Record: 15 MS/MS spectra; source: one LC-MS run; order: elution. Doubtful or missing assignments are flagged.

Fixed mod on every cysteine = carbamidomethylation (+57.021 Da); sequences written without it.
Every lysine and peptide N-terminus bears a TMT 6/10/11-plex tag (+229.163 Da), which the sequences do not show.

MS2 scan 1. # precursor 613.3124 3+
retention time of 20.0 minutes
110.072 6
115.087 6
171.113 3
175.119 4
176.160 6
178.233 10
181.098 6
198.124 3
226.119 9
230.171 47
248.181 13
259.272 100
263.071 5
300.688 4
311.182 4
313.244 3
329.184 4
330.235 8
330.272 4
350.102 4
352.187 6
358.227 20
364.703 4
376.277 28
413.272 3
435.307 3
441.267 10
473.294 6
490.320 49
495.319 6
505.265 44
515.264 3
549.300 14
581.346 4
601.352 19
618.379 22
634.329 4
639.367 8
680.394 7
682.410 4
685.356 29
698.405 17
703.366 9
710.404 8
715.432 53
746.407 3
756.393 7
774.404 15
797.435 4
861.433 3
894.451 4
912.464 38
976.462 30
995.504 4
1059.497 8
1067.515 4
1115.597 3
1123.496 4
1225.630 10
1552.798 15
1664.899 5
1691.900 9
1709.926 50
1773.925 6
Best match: no confident match
Measured neutral mass: 1836.915 Da

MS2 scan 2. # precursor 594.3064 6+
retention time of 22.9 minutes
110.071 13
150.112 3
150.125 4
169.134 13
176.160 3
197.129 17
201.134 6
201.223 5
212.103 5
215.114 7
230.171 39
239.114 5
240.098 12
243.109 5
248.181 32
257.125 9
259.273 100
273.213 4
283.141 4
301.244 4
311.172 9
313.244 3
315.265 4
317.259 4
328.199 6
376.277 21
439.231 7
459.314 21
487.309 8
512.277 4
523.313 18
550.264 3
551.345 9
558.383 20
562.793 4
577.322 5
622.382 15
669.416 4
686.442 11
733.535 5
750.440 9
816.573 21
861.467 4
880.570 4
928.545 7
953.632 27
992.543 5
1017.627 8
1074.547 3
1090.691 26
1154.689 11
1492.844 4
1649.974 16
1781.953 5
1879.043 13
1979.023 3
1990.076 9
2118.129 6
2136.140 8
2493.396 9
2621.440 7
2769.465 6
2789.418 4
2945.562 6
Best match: unassigned
Measured neutral mass: 3559.795 Da

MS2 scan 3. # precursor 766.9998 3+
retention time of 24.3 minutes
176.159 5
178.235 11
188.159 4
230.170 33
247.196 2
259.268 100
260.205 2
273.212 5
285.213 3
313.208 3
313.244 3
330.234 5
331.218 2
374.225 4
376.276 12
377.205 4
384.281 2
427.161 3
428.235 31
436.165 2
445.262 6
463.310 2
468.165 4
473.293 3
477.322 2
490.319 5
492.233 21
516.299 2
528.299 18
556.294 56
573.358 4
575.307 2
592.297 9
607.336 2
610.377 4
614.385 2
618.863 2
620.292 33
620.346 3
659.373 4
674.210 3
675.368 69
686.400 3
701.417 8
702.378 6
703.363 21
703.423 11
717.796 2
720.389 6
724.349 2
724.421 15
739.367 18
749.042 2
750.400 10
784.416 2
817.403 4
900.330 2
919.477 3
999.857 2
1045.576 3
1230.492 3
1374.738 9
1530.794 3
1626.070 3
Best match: no peptide assigned
Measured neutral mass: 2297.978 Da

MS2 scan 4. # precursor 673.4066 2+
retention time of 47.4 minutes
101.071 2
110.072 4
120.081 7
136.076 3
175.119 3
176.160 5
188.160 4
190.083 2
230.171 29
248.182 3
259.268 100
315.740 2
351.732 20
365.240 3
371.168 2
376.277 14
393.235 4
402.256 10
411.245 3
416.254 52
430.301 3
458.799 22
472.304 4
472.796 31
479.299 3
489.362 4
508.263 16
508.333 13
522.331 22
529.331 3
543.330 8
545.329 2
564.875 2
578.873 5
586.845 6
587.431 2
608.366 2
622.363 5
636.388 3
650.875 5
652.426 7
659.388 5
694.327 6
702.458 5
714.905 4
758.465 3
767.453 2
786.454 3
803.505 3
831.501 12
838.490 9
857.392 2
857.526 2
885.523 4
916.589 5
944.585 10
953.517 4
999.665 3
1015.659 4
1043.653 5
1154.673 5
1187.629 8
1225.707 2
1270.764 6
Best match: KDEIVLNG, probability 95%
Molecular formula: C54[13C]8H106N12[15N]2O18 | Explained intensity: 24% | Bond coverage: 6 of 7 | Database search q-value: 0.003 | Measured neutral mass: 1344.799 Da
What each peak is: 190.08 -> y2; 587.43 -> b1; 702.46 -> b2; 831.50 -> b3; 944.59 -> b4; 472.80 -> b4^2+; 1043.65 -> b5; 522.33 -> b5^2+; 578.87 -> b6^2+; 803.51 -> a3; 916.59 -> a4; 1015.66 -> a5; 230.17 -> tag ion

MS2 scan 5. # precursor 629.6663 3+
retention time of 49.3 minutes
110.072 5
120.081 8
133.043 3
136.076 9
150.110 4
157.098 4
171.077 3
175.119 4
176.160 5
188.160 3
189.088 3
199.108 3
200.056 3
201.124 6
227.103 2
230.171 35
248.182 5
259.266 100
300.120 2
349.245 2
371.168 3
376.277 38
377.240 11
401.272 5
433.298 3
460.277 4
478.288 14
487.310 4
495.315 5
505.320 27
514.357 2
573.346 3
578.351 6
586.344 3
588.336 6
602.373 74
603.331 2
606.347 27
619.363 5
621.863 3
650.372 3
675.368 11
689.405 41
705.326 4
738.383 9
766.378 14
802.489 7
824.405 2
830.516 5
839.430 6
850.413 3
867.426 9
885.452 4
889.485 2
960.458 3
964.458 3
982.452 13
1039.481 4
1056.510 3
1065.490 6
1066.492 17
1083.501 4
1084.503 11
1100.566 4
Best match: no reliable match
Measured neutral mass: 1885.977 Da

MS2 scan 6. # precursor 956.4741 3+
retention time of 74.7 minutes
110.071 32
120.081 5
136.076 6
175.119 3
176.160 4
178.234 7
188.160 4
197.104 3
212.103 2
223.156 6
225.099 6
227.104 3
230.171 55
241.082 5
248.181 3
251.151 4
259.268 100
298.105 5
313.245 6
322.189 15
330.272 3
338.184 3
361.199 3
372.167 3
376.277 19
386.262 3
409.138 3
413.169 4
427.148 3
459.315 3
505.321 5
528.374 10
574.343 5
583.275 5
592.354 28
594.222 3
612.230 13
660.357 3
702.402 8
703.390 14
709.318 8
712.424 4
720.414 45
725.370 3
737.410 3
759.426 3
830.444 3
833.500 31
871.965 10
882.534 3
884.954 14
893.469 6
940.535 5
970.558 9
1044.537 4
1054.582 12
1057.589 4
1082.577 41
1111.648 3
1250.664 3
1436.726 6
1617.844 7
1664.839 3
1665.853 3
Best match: none found
Measured neutral mass: 2866.400 Da

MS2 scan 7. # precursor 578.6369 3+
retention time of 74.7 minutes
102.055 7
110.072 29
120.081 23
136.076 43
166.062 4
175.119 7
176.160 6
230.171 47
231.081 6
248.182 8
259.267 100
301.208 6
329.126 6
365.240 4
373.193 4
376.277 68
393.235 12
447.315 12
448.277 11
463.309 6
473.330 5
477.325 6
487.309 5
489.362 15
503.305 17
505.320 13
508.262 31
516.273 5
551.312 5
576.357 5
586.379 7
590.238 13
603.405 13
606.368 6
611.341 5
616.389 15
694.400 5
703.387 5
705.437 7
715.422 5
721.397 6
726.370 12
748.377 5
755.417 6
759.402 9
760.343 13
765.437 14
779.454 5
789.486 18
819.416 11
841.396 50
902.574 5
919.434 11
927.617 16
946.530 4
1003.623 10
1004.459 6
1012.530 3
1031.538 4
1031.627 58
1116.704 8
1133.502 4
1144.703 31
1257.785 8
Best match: not identified
Measured neutral mass: 1732.889 Da
A peptide near this m/z would explain some peaks: AFYDDYENLK [z=3] - 376.28 -> y1; 448.28 -> b2; 489.36 -> y2; 603.41 -> y3; 611.34 -> b3; 726.37 -> b4; 841.40 -> b5; 1004.46 -> b6; 1133.50 -> b7

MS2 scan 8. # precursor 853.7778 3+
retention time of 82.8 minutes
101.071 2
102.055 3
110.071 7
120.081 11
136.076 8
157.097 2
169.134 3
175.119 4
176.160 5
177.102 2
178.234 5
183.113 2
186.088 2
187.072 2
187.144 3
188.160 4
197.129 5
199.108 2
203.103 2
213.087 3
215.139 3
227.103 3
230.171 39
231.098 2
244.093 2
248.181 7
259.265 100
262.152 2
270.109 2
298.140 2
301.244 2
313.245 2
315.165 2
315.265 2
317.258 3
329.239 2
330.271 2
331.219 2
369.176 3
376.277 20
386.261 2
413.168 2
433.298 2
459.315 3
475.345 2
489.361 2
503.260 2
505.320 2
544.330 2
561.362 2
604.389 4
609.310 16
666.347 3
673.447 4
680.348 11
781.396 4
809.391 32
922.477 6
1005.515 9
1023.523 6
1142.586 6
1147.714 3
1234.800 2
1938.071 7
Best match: none found
Measured neutral mass: 2558.312 Da
A peptide near this m/z would explain some peaks: TYDAEITLGFSTTTEDQTGETVETKPVNHDIDKADVEK [z=6] - 376.28 -> y1; 505.32 -> y2; 604.39 -> y3; 609.31 -> b3; 680.35 -> b4; 809.39 -> b5; 922.48 -> b6; 1023.52 -> b7; 1147.71 -> y6; 1938.07 -> y13

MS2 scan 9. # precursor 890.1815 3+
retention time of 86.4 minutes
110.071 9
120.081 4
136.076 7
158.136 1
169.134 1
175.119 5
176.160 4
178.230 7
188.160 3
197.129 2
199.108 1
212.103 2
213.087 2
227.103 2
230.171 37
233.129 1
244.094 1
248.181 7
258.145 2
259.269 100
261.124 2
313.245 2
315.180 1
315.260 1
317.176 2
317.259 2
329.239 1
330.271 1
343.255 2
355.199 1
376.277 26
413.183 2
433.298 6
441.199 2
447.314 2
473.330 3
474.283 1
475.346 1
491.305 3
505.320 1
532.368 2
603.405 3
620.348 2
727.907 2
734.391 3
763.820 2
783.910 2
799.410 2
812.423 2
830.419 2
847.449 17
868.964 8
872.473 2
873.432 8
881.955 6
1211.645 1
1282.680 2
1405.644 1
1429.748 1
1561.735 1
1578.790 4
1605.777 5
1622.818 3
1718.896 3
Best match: unassigned
Measured neutral mass: 2667.523 Da

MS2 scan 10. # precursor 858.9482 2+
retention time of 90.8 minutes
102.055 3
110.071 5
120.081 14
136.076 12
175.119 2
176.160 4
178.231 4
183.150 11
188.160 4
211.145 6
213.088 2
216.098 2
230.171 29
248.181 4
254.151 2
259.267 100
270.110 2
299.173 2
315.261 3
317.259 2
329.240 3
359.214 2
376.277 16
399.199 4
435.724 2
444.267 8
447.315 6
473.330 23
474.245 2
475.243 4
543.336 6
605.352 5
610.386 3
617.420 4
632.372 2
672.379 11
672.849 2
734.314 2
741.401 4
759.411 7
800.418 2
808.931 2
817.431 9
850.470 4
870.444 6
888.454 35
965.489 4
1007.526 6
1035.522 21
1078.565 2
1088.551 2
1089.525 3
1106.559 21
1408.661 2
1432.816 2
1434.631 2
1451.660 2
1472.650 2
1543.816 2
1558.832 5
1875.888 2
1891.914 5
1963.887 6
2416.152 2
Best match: no confident match
Measured neutral mass: 1715.882 Da

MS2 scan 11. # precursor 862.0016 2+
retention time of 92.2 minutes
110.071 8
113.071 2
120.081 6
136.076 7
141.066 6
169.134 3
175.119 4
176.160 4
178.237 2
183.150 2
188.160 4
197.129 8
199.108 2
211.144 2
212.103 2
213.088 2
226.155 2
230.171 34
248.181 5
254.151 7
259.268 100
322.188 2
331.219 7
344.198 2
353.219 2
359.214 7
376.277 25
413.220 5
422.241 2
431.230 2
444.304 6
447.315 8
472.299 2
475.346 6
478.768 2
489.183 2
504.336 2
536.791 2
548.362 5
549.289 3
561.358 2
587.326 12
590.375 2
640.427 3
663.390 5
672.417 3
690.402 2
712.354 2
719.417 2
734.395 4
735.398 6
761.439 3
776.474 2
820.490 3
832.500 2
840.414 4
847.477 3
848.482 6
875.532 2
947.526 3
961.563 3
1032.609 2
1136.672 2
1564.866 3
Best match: unknown
Measured neutral mass: 1721.989 Da

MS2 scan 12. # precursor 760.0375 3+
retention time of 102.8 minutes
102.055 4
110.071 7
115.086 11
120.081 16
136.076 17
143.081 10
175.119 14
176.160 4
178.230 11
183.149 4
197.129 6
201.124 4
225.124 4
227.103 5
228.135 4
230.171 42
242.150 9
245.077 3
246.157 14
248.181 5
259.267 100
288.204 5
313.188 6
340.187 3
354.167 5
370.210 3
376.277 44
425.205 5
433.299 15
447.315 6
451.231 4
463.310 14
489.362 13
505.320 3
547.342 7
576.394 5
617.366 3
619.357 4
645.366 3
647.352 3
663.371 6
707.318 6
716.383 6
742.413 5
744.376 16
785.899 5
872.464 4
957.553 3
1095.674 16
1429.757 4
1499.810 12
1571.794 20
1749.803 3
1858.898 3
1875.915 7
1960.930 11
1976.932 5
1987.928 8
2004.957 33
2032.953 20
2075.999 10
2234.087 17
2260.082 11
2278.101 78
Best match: no reliable match
Measured neutral mass: 2277.091 Da

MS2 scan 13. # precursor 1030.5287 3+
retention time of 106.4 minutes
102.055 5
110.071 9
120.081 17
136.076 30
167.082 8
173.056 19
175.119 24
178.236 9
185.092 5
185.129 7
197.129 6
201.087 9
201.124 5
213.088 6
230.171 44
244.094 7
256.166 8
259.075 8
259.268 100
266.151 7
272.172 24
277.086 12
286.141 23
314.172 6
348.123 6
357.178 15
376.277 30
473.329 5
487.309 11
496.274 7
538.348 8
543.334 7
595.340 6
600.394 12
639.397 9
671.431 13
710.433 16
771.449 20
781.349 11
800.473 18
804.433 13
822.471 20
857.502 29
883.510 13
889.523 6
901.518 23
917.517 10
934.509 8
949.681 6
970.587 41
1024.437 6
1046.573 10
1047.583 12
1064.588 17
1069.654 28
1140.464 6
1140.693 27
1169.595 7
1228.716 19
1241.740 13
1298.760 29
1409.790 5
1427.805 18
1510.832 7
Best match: not identified
Measured neutral mass: 3088.564 Da
A peptide near this m/z would explain some peaks: SGILAETYPSVFVIQLDQDENSFER [z=3] - 175.12 -> y1; 487.31 -> b3; 600.39 -> b4; 671.43 -> b5; 781.35 -> y6; 800.47 -> b6; 901.52 -> b7; 1024.44 -> y8; 1064.59 -> b8

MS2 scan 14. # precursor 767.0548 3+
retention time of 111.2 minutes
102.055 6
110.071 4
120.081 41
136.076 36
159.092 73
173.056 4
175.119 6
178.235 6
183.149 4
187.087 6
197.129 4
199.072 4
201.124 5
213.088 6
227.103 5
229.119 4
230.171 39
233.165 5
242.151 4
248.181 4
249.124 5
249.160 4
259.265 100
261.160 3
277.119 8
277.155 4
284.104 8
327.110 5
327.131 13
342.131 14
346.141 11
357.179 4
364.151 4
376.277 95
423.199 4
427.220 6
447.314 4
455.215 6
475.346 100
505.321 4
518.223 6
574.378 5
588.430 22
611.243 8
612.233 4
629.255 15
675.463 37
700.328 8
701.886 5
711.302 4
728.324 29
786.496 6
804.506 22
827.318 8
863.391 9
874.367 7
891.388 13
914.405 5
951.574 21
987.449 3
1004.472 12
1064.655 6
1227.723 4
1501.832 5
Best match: not identified
Measured neutral mass: 2298.143 Da

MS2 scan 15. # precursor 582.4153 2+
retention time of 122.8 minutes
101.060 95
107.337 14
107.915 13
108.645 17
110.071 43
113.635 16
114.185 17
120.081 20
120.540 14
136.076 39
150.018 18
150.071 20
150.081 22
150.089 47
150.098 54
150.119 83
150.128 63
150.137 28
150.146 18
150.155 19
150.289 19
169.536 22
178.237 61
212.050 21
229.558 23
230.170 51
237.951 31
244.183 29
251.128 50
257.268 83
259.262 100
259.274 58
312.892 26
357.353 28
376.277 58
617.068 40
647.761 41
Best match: none found
Measured neutral mass: 1162.816 Da

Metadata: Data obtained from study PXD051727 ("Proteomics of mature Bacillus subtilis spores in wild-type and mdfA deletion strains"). The origin of the sample is Bacillus subtilis PY79. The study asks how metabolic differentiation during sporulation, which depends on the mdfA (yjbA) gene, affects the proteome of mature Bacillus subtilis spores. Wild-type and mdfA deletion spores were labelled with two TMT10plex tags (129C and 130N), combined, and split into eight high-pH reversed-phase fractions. Proteins were subjected to digestion with trypsin. Instrument = Orbitrap Fusion.